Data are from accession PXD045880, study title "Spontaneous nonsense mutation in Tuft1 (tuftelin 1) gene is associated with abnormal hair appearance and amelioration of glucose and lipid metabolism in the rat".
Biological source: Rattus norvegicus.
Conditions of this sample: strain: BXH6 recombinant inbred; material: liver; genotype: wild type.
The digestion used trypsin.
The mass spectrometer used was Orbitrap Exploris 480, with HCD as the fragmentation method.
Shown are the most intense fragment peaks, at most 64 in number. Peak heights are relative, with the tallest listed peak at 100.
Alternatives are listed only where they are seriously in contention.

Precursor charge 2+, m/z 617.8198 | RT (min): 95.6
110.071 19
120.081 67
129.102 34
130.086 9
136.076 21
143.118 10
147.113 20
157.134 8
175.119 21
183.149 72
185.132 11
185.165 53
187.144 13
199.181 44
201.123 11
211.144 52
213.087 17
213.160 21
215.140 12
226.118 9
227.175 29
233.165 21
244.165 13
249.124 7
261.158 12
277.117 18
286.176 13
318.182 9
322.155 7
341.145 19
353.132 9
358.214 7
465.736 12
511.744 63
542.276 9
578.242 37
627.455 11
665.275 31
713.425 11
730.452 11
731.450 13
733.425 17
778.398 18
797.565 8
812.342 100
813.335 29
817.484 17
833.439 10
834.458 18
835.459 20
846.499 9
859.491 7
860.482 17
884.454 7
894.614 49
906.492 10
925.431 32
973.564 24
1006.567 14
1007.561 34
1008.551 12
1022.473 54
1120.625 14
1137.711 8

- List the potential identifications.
  * VIPLFSPQC(mmts)GK (confidence 99%)

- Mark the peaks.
  * 147.113 = y1
* 353.132 = y3
* 578.242 = y5
* 665.275 = y6
* 812.342 = y7
* 925.431 = y8
* 1022.473 = y9
* 511.744 = y9(2+)
* 213.160 = b2
* 129.102 = y1-H2O
* 130.086 = y1-NH3
* 185.165 = a2
* 358.214 = PLF internal
* 120.081 = immonium F

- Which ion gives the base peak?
  The peak at m/z 812.342 is the ion y7, which here means the last 7 residues (FSPQCGK), charge 1+.

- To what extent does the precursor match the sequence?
  Taking 617.8198 as the calculated m/z, the error equals 0.0 ppm.